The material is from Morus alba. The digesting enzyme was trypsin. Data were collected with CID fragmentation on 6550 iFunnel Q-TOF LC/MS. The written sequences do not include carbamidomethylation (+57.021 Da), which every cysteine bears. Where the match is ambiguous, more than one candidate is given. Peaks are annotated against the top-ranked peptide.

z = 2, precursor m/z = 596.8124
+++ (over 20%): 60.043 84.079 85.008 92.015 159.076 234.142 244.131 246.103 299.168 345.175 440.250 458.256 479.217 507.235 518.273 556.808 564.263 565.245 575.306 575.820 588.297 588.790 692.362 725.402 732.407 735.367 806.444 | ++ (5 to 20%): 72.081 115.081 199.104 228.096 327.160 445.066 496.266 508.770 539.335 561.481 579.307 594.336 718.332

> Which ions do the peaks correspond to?
234.142: y2
507.235: y5
564.263: y6
735.367: y7
159.076: b2
246.103: b3
345.175: b4
458.256: b5
718.332: y7-NH3
508.770: y10-H2O 2+
228.096: b3-H2O
327.160: b4-H2O
440.250: b5-H2O
725.402: b8-H2O
588.297: precursor-NH3 2+
60.043: immonium S
72.081: immonium V
84.079: immonium K-NH3

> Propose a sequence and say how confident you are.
{"TGSVIK(carb)GGTDSK": "probable"}

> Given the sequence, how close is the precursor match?
Against the calculated m/z of 596.8120, the error is +0.6 ppm.

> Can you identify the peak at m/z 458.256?
The annotation at m/z 458.256 is b5, which stands for the first 5 residues (TGSVI), charge 1+.

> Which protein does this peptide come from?
PLAT domain-containing protein (L484_003952, W9RJ27, Morus notabilis), residues 36 to 47.